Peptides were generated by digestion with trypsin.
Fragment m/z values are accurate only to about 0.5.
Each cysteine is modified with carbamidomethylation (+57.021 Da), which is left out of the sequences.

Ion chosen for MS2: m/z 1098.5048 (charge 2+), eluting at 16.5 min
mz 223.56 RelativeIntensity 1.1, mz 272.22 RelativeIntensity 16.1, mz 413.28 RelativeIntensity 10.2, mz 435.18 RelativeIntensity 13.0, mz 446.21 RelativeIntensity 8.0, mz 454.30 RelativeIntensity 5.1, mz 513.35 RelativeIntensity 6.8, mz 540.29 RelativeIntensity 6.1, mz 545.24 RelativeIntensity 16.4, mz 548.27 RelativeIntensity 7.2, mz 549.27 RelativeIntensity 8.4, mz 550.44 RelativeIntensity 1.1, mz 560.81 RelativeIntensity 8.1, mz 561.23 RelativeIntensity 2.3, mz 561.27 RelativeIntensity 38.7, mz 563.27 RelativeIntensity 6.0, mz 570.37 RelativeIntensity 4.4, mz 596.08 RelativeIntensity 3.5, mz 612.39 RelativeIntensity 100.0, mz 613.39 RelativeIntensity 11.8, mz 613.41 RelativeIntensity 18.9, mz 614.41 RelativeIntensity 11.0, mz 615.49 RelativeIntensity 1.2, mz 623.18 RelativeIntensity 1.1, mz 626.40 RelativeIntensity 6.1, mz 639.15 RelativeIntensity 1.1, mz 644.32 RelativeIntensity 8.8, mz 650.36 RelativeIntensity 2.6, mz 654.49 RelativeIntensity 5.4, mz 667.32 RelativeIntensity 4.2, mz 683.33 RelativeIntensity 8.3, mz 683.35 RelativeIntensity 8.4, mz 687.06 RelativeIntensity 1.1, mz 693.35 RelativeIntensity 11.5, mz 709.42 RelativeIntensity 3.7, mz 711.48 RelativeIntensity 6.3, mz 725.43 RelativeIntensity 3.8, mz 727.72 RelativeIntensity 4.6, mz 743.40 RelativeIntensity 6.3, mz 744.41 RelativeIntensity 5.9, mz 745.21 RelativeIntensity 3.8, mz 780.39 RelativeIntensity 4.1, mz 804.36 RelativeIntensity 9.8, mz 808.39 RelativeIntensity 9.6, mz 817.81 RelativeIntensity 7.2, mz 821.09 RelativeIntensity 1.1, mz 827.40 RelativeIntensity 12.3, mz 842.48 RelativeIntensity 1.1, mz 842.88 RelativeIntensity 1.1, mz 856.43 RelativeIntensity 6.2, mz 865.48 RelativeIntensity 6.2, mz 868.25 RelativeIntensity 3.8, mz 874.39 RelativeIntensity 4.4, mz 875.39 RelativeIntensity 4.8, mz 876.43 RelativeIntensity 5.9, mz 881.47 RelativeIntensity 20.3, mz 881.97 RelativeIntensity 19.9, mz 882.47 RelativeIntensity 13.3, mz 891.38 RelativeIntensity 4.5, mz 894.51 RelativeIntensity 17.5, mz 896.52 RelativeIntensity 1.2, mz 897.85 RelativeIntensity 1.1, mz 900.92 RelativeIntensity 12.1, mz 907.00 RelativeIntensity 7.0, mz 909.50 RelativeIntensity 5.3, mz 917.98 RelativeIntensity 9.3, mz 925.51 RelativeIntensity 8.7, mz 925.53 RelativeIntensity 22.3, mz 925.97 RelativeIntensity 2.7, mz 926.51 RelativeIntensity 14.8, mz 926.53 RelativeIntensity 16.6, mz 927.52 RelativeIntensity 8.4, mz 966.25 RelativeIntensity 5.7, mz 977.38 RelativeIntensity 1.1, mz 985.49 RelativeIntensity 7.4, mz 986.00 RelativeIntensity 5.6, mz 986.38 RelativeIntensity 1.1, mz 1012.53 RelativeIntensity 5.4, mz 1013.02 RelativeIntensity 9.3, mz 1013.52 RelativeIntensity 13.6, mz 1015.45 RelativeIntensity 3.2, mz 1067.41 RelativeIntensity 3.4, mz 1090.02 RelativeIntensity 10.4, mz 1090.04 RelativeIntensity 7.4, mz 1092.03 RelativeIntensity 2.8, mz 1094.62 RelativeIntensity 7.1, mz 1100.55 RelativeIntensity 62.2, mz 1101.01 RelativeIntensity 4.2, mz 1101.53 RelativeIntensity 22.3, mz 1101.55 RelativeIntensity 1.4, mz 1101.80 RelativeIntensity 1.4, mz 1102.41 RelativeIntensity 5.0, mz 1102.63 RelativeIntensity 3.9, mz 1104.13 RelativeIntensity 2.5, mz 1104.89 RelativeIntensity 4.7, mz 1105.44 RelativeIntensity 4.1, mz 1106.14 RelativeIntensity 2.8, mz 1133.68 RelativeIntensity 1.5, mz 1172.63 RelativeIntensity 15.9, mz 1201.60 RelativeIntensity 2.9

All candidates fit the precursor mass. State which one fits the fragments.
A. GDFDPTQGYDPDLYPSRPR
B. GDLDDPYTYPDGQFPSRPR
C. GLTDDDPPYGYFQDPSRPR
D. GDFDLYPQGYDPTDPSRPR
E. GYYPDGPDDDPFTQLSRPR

Option D. Number of matched b and y ions: 7 for A, 4 for B, 5 for C, 11 for D and 5 for E.

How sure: secure, 98%
Assigned peaks: 272.22: y2, 435.18: b4, 548.27: b5, 612.39: y5, 613.39: y5 isotope, 683.35: a6, 693.35: b6-H2O, 709.42: y6-H2O, 711.48: b6, 743.40: y13(2+), 780.39: a7, 808.39: b7, 881.47: y15(2+), 925.53: y8, 1012.53: y17(2+)